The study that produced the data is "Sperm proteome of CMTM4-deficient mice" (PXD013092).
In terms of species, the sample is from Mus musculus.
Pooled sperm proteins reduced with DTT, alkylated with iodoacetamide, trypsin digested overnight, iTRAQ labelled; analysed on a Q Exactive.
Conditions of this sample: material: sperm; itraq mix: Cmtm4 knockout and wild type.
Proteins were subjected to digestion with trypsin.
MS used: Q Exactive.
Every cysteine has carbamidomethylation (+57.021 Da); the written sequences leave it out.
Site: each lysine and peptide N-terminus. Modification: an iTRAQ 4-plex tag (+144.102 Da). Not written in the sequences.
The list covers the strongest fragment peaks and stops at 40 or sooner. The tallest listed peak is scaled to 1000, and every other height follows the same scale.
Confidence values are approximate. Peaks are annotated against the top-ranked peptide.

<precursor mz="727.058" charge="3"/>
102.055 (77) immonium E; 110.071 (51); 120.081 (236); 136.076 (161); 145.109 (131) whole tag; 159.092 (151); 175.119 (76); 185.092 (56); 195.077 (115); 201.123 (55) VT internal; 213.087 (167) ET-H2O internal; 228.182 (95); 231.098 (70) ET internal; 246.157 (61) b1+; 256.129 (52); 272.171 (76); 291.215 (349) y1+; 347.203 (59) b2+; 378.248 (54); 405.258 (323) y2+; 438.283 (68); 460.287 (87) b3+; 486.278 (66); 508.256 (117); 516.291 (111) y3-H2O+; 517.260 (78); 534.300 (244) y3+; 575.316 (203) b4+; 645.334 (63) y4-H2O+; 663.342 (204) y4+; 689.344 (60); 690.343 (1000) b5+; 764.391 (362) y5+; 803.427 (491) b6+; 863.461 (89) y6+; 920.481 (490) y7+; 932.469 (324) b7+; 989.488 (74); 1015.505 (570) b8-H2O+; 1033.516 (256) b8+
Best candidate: TTIDDIETILGVTEENK
Confidence: 99%
Mods: only the fixed ones | Chemical formula: C88[13C]6H159N21[15N]2O35 | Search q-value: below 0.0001 | From protein: IQ domain-containing protein H (Iqch, Q9D2K4) | Location: 1028-1044 | Taxon: Mus musculus | Neutral mass: 2178.152 Da